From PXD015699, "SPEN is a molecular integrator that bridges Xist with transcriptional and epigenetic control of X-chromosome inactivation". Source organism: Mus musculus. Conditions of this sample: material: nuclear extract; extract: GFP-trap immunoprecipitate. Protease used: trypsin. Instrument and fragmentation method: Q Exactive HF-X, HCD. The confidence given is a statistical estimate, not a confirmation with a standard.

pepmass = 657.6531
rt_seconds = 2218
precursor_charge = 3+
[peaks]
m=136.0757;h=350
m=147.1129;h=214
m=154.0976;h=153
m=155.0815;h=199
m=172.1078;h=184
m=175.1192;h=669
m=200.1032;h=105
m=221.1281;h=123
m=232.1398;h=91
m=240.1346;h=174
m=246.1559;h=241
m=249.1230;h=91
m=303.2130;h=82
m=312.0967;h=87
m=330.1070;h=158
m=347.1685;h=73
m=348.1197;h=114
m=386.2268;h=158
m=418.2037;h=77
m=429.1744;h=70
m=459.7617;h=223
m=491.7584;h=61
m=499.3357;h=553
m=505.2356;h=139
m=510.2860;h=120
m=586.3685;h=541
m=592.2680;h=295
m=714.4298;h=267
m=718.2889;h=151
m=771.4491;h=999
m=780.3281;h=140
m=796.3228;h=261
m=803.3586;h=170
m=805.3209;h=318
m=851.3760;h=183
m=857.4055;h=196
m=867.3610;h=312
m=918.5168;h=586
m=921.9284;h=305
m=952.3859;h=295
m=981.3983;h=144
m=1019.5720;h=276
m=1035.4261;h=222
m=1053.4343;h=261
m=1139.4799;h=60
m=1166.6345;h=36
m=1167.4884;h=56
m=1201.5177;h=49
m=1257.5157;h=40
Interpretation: KEESEDSFTFGQSPVKR
Chance of being right: 99%
Modifications: none
Formula: C85H131N23O31
Explained intensity: 63%
Bond coverage: 12 of 16
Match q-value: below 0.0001
Annotated peaks: y1 at 175.12, FT-CO internal at 221.13, b2-H2O at 240.13, FT internal at 249.12, y2 at 303.21, y7++ at 386.23, y8++ at 459.76, y4 at 499.34, y9++ at 510.29, y5 at 586.37, y6 at 714.43, b6 at 718.29, y7 at 771.45, b7 at 805.32, y15++ at 857.41, y8 at 918.52, y16++ at 921.93, b8 at 952.39, y9 at 1019.57, b9-H2O at 1035.43, b9 at 1053.43, y10 at 1166.63, b11 at 1257.52